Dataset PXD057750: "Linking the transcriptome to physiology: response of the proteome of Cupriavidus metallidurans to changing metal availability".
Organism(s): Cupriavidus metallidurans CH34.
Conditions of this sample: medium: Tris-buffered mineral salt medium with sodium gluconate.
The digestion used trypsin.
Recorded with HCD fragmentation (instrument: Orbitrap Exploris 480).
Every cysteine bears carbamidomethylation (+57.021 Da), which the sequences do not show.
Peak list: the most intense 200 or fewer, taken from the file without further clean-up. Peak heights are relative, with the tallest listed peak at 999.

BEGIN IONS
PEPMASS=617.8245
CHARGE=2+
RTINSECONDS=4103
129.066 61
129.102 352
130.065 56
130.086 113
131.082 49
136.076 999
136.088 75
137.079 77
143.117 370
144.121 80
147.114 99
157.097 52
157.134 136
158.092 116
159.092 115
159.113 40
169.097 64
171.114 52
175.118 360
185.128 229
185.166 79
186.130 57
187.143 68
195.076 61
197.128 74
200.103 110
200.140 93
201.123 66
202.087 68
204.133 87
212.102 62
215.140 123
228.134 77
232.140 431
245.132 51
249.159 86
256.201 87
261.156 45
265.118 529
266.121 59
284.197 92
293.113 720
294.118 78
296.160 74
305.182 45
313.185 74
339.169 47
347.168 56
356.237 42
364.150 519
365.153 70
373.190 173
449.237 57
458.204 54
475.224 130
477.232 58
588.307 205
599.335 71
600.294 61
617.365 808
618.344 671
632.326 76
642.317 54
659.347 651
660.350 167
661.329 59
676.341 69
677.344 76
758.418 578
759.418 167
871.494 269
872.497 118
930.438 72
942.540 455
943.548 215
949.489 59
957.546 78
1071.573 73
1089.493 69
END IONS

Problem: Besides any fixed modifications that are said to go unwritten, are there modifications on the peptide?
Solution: Modifications to report: none.

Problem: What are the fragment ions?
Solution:
y1: 175.118
y2: 232.140
y3: 347.168
y4: 475.224
y5: 588.307
y6: 659.347
y7: 758.418
y8: 871.494
y9: 942.540
y10: 1071.573
b2: 293.113
b3: 364.150
b4: 477.232
y1-NH3: 158.092
y4-NH3: 458.204
y6-NH3: 642.317
a2: 265.118
a4: 449.237
VA-CO internal: 143.117
AL-CO internal: 157.134
VA internal: 171.114
AL internal: 185.128
ALV internal: 284.197
ALQ internal: 313.185
imm Y: 136.076
imm Y 13C: 137.079
VA-CO internal 13C: 144.121
AL internal 13C: 186.130
a2 13C: 266.121
b2 13C: 294.118
b3 13C: 365.153
y6 13C: 660.350
y7 13C: 759.418
y8 13C: 872.497
y9 13C: 943.548

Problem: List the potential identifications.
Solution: YEALVALQDGR
ID confidence: near certain

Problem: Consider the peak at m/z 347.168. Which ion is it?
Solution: Identity of m/z 347.168: y3 - the last 3 residues (DGR), charge 1+.

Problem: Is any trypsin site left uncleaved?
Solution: The peptide contains none.

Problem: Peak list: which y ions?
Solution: y1, y2, y3, y4, y5, y6, y7, y8, y9 and y10.

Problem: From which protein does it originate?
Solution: tRNA uridine 5-carboxymethylaminomethyl modification enzyme MnmG (mnmG, Q1LHJ8), residues 521 to 531.